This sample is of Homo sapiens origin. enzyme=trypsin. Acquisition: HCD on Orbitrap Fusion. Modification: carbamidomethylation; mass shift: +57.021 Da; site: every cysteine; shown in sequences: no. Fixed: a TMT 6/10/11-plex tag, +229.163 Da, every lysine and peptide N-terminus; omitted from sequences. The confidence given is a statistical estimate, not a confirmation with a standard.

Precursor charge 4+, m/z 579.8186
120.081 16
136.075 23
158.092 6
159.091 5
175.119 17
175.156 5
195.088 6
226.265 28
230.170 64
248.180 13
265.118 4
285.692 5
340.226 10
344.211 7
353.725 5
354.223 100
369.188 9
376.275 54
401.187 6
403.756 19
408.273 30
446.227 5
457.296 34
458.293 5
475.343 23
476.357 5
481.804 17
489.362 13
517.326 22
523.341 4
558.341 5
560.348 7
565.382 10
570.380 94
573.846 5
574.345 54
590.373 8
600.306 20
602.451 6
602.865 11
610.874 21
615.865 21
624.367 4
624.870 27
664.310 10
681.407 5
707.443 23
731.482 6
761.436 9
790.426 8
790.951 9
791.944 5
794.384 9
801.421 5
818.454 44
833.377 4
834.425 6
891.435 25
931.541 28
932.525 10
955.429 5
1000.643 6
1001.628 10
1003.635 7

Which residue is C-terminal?
R, arginine.

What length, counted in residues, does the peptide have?
Residues: 17.

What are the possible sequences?
IKDFANTIPGHGGIM[Oxidation]DR
Reliability: 0.99

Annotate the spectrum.
120.081 immonium F
158.092 y1-NH3
175.119 y1
230.170 tag ion
369.188 y7-CH4SO++
401.187 y7++
408.273 b3++
481.804 b4++
517.326 b5++
574.345 b6++
600.306 y6-CH4SO
615.865 b7-H2O++
624.870 b7++
664.310 y6
681.407 b8++
794.384 y8-CH4SO
818.454 b11-NH3++
891.435 y9-CH4SO
931.541 b14-H2O++
955.429 y9